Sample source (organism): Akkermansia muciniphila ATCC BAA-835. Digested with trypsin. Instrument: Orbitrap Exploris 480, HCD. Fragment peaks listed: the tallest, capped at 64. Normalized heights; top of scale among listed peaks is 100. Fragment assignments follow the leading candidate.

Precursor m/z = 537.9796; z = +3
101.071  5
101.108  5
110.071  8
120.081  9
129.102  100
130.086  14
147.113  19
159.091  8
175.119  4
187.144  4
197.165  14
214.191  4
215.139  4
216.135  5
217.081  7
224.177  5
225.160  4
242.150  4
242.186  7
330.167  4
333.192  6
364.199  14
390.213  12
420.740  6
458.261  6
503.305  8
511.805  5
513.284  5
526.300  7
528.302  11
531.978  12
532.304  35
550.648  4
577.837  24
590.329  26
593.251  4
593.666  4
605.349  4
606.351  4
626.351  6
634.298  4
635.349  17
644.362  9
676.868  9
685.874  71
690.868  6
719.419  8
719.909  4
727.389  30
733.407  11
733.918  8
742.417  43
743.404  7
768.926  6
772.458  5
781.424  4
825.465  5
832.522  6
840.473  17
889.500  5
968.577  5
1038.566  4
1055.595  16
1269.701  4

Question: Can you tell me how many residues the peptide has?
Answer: Residue count: 14.

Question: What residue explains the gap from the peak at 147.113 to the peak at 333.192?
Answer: The observed gap, 186.079, agrees with the residue mass of tryptophan (W), 186.079.

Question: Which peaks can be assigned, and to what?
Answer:
147.113	y1 +K
333.192	y2 +W
390.213	y3 +G
590.329	y5 +SL
727.389	y6 +H
364.199	y6^2
840.473	y7 +L
420.740	y7^2
968.577	y8 +K
1055.595	y9 +S
528.302	y9^2
577.837	y10^2 +V
1269.701	y11 +D
635.349	y11^2
685.874	y12^2 +T
742.417	y13^2 +L
242.186	b2 +KL
458.261	b4 +TD
644.362	b6 +VS
772.458	b7 +K
511.805	b9^2 +LH
733.407	b13^2
129.102	y1-H2O
130.086	y1-NH3
1038.566	y9-NH3
676.868	y12-H2O^2
224.177	b2-H2O
225.160	b2-NH3
626.351	b6-H2O
101.108	a1
214.191	a2
531.978	prec-H2O^3
532.304	prec-NH3^3
187.144	int. LT-CO
215.139	int. LT
216.135	int. SK
217.081	int. TD
330.167	int. LTD
110.071	imm H
159.091	imm W

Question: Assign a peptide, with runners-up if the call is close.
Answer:
1) KLTDVSKLHSLGWK	0.99

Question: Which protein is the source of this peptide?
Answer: GDP-L-fucose synthase (fcl, B2URI8), residues 324 to 337.

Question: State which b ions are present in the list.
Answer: b2, b4, b6, b7, b9 and b13.

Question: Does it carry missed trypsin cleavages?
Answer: The enzyme failed to cut after K1 and K7, giving a count of 2.